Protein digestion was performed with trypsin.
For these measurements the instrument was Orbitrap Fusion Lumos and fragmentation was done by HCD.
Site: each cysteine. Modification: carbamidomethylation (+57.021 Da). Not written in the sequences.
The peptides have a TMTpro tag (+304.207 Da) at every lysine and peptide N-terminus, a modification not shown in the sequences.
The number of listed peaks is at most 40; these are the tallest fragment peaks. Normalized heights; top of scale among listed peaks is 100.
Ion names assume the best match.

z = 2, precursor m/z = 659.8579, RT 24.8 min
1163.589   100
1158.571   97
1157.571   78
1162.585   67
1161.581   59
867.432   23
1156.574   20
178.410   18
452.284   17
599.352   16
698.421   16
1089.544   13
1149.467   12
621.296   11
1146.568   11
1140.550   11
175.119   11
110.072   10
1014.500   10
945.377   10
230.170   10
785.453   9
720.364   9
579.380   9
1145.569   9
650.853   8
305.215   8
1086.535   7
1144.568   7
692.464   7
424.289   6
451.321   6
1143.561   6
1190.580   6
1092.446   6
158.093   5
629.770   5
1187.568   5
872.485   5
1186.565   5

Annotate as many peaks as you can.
{"175.119": "y1 +R", "621.296": "y6", "720.364": "y7 +V", "867.432": "y8 +F", "452.284": "b1 +F", "599.352": "b2 +F", "698.421": "b3 +V", "785.453": "b4 +S", "872.485": "b5 +S", "158.093": "y1-NH3", "424.289": "a1", "650.853": "p-H2O++", "305.215": "tag ion"}

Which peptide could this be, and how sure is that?
FFVSSSQGR (confident, 99%)

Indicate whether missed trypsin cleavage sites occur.
There are none.

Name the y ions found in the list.
y1, y6, y7 and y8.

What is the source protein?
Basigin (BSG, P35613), residues 274 to 282.

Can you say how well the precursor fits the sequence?
theoretical_mz=659.8574; error=+0.8 ppm.